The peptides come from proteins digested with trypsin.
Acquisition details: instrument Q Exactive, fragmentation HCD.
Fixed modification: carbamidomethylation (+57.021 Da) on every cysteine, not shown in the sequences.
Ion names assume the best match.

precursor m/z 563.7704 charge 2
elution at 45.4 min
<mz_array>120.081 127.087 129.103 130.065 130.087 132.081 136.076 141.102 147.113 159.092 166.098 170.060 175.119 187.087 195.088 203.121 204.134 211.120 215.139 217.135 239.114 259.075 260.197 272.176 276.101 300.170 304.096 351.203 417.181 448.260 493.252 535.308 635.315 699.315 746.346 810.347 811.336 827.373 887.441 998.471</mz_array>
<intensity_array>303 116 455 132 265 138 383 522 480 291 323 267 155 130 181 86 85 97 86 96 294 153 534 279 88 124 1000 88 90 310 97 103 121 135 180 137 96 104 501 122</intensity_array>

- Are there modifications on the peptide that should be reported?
  Yes, the peptide is modified: oxidation on M6.

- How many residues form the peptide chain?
  The peptide is 9 residues long.

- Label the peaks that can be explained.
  {"147.113": "y1+", "204.134": "y2+", "351.203": "y3+", "699.315": "y6+", "827.373": "y7+", "300.170": "b2+", "129.103": "y1-H2O+", "130.087": "y1-NH3+", "635.315": "y6-CH4SO+", "810.347": "y7-NH3+", "272.176": "a2+", "120.081": "immonium F", "159.092": "immonium W"}

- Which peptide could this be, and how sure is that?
  IWQSNM[Oxidation]FGK, probability 98%

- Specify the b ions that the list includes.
  b2.

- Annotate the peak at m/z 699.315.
  The m/z 699.315 peak is y6+, meaning the last 6 residues (SNMFGK), charge 1+.